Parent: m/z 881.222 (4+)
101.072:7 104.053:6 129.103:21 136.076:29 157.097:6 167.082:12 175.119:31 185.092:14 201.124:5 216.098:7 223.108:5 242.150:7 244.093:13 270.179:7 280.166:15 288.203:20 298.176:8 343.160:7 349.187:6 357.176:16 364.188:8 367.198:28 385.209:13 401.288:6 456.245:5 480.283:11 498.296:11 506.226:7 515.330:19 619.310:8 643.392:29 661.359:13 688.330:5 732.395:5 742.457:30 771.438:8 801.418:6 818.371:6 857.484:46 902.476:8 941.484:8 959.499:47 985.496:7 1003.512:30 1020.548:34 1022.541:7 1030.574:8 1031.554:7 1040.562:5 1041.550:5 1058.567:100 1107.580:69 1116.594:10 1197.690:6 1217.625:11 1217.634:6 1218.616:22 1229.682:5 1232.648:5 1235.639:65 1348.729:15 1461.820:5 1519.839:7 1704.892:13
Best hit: KISVQGTGMGVPSISIYVNELIQSYDVQNLIR (99%)
Modifications: none
Elemental formula: C156H257N41O49S
Theoretical neutral mass: 3520.8600 Da
Matched intensity: 87%
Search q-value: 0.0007
Protein match: Purine nucleoside phosphorylase DeoD-type (deoD, O34925)
Taxon: Bacillus subtilis
Residues whose order the peaks leave open: K1-G8, P12-S15, I16-V18, N19-E20
Peak annotations: 101.072 (imm(Q)), 104.053 (imm(M)), 129.103 (int(GV-CO)), 136.076 (imm(Y)), 157.097 (int(GV)), 167.082 (int(PS-H2O)), 175.119 (y1), 185.092 (int(PS)), 201.124 (int(IS)), 216.098 (int(QS)), 242.150 (int(IQ)), 244.093 (int(NE)), 280.166 (int(PSI-H2O)), 288.203 (y2), 298.176 (int(PSI)), 343.160 (int(VNE)), 357.176 (int(NEL)), 364.188 (int(SIY)), 385.209 (int(PSIS)), 401.288 (y3), 456.245 (int(VNEL)), 498.296 (int(PSISI)), 506.226 (int(YVNE)), 515.330 (y4), 643.392 (y5), 661.359 (int(PSISIY)), 742.457 (y6), 771.438 (b8), 857.484 (y7), 902.476 (b9), 941.484 (b10-H2O), 959.499 (b10), 1003.512 (y8-NH3), 1020.548 (y8), 1030.574 (a11), 1031.554 (y17-H2O++), 1040.562 (y17++), 1041.550 (b11-NH3), 1058.567 (b11), 1107.580 (y9), 1217.625 (y10-H2O), 1218.616 (y10-NH3), 1232.648 (y21++), 1235.639 (y10), 1348.729 (y11), 1461.820 (y12), 1704.892 (y14)

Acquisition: Organism(s): Bacillus subtilis subsp. subtilis str. 168. Sample details: strain: 168. The peptides come from proteins digested with trypsin. Mass spectrometer used: Q Exactive.